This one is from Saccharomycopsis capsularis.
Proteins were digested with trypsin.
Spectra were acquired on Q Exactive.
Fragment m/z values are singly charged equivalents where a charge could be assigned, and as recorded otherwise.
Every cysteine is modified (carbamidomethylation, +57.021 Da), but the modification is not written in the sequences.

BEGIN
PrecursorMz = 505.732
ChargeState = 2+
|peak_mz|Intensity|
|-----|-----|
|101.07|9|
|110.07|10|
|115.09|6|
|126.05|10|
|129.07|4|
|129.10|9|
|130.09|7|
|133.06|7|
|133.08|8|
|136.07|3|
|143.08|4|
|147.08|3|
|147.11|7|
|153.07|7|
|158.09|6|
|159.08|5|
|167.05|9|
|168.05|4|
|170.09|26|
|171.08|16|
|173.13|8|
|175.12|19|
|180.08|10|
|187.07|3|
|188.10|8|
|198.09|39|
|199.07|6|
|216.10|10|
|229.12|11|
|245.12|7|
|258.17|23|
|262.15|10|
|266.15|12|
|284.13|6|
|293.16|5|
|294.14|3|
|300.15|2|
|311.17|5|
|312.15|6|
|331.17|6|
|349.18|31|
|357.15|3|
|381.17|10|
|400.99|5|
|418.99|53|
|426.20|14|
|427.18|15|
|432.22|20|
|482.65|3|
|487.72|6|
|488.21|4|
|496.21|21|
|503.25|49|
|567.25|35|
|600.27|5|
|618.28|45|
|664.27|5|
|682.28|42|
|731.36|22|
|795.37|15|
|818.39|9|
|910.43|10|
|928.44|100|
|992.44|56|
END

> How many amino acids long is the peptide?
9 amino acid residues.

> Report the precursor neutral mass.
The m/z less the proton mass (1.00728), all multiplied by 2, is 1009.449 Da.

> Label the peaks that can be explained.
a(1)+ at 101.07, y(1)-NH3+ at 158.09, y(1)+ at 175.12, a(2)+ at 188.10, b(2)-H2O+ at 198.09, b(2)-NH3+ at 199.07, b(2)+ at 216.10, y(2)-NH3+ at 245.12, y(2)+ at 262.15, y(5)++ at 284.13, LDA internal at 300.15, b(3)-H2O+ at 311.17, b(3)-NH3+ at 312.15, y(3)-H2O+ at 331.17, y(3)+ at 349.18, b(4)-H2O+ at 426.20, b(4)-NH3+ at 427.18, y(4)-CH4SO+ at 432.22, y(4)+ at 496.21, y(5)-CH4SO+ at 503.25, y(5)+ at 567.25, y(6)-CH4SO+ at 618.28, y(6)-H2O+ at 664.27, y(6)+ at 682.28, y(7)-CH4SO+ at 731.36, y(7)+ at 795.37, y(8)-CH4SO+ at 818.39

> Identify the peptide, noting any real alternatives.
QSLDAM(+15.99)SSR
Posterior probability: 99%

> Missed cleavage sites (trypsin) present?
None.